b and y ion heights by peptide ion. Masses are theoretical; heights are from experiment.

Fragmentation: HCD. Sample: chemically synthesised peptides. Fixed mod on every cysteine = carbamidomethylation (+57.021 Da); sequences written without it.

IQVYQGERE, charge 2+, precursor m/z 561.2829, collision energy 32
(148.060 8) [y1] (242.150 739) [b2] (304.162 51) [y2] (309.646 7) [y5²⁺] (341.218 129) [b3]
(391.177 35) [y6²⁺] (433.204 17) [y3] (440.712 4) [y7²⁺] (490.226 220) [y4] (504.282 8) [b4]
(504.741 16) [y8²⁺] (618.284 214) [y5] (632.340 2) [b5] (781.348 628) [y6] (880.416 999) [y7]
(1008.474 104) [y8]

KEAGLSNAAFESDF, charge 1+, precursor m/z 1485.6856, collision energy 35
(166.086 91) [y1] (258.145 295) [b2] (281.113 64) [y2] (329.182 347) [b3] (368.145 105) [y3]
(386.203 155) [b4] (499.287 699) [b5] (586.320 495) [b6] (644.256 135) [y5] (700.362 546) [b7]
(771.400 952) [b8] (842.437 999) [b9] (987.405 29) [y9] (989.505 559) [b10] (1118.548 513) [b11]
(1157.511 30) [y11] (1205.580 156) [b12] (1228.548 33) [y12] (1320.607 307) [b13]

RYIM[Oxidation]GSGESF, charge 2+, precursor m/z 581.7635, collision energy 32
(166.086 948) [y1] (253.118 930) [y2] (320.172 43) [b2] (433.256 164) [b3] (580.291 280) [b4]
(637.313 105) [b5] (724.345 260) [b6] (781.366 321) [b7] (910.409 999) [b8] (997.441 316) [b9]

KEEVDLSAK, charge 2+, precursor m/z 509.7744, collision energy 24
(147.113 185) [y1] (218.150 82) [y2] (258.145 27) [b2] (305.182 47) [y3] (418.266 339) [y4]
(533.293 51) [y5] (601.283 226) [b5] (632.361 99) [y6] (714.367 27) [b6] (761.404 395) [y7]
(801.399 116) [b7] (872.436 255) [b8] (890.447 999) [y8]